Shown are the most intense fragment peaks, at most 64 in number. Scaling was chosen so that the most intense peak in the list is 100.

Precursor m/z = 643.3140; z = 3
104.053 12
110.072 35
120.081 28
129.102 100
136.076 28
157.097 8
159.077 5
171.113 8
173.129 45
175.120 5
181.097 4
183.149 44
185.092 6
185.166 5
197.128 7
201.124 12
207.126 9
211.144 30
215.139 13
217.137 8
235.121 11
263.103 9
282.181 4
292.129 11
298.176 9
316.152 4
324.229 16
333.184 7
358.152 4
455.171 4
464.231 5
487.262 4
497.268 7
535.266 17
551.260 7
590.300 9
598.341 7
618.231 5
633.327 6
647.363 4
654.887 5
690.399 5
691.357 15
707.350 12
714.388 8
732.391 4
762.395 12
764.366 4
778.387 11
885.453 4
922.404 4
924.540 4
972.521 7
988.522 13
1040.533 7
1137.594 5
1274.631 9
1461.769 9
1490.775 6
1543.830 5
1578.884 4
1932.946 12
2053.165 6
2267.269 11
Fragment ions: 175.120 y(1), 333.184 y(3), 464.231 y(4), 535.266 y(5), 691.357 y(7), 762.395 y(8), 972.521 y(10), 201.124 b(2), 316.152 b(3), 173.129 a(2), 282.181 internal-PLA, 104.053 imm. M, 120.081 imm. F
Best hit: SIDTSM(ox)GFTPLAGVAMGTR - 75% / SIDTSMGFTPLAGVAM(ox)GTR - 20% / SIDTSMGFTP(ox)LAGVAMGTR - 5%
Source protein: Acetate kinase (ackA, P37877)
Protein positions: 221-239
Measured neutral mass: 1926.920 Da

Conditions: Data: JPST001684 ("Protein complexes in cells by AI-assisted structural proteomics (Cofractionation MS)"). Species sampled: Bacillus subtilis subsp. subtilis str. 168. Sample details: strain: 168. The proteins had been digested by trypsin. The instrument used was Q Exactive.